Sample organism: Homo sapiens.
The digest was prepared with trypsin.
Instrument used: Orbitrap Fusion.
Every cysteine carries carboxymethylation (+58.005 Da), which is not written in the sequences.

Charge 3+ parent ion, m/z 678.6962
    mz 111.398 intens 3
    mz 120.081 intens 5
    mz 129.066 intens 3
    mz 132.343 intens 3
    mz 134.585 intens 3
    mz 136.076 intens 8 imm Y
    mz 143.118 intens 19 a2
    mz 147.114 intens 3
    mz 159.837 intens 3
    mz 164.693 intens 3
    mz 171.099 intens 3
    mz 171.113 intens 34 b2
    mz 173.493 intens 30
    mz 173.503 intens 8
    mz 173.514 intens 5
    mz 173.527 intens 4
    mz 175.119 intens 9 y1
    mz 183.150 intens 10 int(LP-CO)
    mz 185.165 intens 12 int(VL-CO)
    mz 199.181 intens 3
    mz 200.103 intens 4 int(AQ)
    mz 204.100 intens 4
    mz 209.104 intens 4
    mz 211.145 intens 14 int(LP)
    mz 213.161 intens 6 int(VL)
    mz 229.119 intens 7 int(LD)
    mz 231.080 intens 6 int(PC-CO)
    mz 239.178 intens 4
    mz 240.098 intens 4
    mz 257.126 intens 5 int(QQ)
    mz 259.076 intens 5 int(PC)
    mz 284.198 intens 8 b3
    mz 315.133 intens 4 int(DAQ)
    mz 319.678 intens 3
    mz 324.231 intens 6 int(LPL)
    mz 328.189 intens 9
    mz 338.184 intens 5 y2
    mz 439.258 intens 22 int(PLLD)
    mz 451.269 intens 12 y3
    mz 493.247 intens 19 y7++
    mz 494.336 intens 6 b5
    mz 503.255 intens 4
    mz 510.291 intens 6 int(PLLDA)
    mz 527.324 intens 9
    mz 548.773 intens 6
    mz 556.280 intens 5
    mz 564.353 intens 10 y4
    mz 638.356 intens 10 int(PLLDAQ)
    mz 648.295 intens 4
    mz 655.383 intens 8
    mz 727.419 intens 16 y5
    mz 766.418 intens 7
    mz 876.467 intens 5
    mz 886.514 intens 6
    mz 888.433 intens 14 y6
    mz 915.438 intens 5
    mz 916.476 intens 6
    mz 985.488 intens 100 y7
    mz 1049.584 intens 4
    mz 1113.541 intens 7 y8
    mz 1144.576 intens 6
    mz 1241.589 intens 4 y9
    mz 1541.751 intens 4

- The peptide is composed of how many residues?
  Its length is 17 residues.

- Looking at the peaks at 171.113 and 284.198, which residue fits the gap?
  The gap equals 113.085 and corresponds to leucine or isoleucine (L/I), which has a residue mass of 113.084.

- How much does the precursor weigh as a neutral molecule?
  Using (m/z − 1.00728) × 3, the mass is 2033.067 Da.

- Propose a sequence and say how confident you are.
    AVLPLLDAQQPCYLLYR (very strong, 99%)

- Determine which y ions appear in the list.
  y1, y2, y3, y4, y5, y6, y7, y8 and y9.

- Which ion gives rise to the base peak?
  Peak m/z 985.488 -> y7: the last 7 residues (PCYLLYR), charge 1+.

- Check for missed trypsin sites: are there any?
  Zero missed sites.